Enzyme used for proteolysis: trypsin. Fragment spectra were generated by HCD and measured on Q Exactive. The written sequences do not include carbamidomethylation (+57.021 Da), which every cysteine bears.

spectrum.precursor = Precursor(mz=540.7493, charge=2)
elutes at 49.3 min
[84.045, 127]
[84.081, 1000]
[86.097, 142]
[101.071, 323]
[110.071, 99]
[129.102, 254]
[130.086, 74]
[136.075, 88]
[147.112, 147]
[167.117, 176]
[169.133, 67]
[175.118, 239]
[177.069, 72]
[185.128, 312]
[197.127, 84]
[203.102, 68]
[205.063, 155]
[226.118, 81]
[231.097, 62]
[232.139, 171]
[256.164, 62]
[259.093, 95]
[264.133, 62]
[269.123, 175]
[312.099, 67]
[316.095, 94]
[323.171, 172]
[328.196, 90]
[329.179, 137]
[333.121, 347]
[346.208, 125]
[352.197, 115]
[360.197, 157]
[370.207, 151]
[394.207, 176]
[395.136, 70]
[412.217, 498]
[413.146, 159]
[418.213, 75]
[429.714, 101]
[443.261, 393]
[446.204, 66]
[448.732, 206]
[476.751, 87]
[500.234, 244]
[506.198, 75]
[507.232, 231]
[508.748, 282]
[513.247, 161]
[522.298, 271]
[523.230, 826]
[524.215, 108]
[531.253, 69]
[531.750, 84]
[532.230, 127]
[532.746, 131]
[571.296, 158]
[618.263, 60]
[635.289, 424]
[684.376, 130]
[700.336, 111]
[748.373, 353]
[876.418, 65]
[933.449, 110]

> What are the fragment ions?
175.118 [y1], 232.139 [y2], 360.197 [y3], 507.232 [y4], 635.289 [y5], 748.373 [y6], 933.449 [y8], 205.063 [b2], 333.121 [b3], 446.204 [b4], 571.296 [y5-CH4SO], 618.263 [y5-NH3], 684.376 [y6-CH4SO], 269.123 [b3-CH4SO], 316.095 [b3-NH3], 177.069 [a2], 418.213 [a4], 508.748 [parent-CH4SO++], 532.230 [parent-NH3++], 370.207 [internal-QIQ], 84.045 [imm. Q-NH3], 86.097 [imm. L/I], 101.071 [imm. Q]

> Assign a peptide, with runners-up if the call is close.
M(+15.99)GQIQM(+15.99)QGR [99%]

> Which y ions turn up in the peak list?
y1, y2, y3, y4, y5, y6 and y8.

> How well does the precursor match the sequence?
The deviation from the calculated m/z of 540.7499 is -1.1 ppm.

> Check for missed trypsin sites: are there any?
Count: 0.